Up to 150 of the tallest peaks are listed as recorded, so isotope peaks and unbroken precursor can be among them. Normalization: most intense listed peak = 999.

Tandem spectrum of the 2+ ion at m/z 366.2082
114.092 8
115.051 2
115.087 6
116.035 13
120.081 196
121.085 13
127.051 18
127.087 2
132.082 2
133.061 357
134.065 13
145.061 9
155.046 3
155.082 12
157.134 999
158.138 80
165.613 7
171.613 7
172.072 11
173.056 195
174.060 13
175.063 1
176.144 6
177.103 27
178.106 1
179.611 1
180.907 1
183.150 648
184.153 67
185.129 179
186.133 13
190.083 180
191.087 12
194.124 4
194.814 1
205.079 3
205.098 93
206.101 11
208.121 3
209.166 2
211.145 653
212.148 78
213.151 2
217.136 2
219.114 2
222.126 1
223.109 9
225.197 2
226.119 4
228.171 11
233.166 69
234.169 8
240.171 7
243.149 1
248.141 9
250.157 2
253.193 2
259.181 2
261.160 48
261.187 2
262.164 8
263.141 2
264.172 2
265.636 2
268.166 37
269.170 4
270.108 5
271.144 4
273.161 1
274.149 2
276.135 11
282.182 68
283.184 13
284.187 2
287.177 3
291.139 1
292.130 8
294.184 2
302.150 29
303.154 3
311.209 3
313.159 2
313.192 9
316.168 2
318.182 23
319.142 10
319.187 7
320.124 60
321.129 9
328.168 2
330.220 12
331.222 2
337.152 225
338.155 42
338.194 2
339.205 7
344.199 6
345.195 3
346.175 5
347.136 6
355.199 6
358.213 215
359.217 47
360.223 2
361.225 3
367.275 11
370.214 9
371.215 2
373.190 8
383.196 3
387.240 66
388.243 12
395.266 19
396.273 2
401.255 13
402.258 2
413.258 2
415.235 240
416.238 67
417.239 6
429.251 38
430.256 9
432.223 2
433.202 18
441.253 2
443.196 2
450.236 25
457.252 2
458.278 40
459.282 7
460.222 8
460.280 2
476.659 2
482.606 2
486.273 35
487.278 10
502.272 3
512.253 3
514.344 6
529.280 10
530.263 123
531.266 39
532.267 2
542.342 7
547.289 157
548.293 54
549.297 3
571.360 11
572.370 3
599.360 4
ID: AIPLFGN (99%)
Mods: none | Elemental formula: C35H54N8O9 | Theoretical neutral mass: 730.4014 Da | Backbone bonds with an ion: 5 of 6 | Protein's organism: Homo sapiens | Precursor neutral mass: 730.402 Da | Order taken from the database: A1-I2
Peak annotations:
157.134: a2
211.145: IP internal
183.150: IP-CO internal
133.061: y1
415.235: PLFG internal
337.152: y3
358.213: PLF internal
120.081: immonium F
173.056: y2-NH3
190.083: y2
185.129: b2
547.289: y5
530.263: y5-NH3
205.098: FG internal
158.138: a2 iso1
212.148: IP internal iso1
233.166: LF-CO internal
282.182: b3
184.153: IP-CO internal iso1
416.238: PLFG internal iso1
320.124: y3-NH3
548.293: y5 iso1
261.160: LF internal
359.217: PLF internal iso1
338.155: y3 iso1
531.266: y5-NH3 iso1
177.103: FG-CO internal
450.236: y4
318.182: LFG internal
395.266: b4
186.133: b2 iso1
134.065: y1 iso1
283.184: b3 iso1
121.085: immonium F iso1
116.035: y1-NH3
174.060: y2-NH3 iso1
191.087: y2 iso1
172.072: y2-H2O
206.101: FG internal iso1
571.360: a6
319.142: y3-H2O
321.129: y3-NH3 iso1
234.169: LF-CO internal iso1
262.164: LF internal iso1
319.187: LFG internal iso1
417.239: PLFG internal iso2
599.360: b6
549.297: y5 iso2
432.223: y4-H2O
396.273: b4 iso1
532.267: y5-NH3 iso2
360.223: PLF internal iso2
264.172: b3-H2O
115.051: y1-H2O
213.151: IP internal iso2
284.187: b3 iso2
178.106: FG-CO internal iso1
175.063: y2-NH3 iso2

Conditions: Species sampled: Homo sapiens. Fragmentation mode: HCD.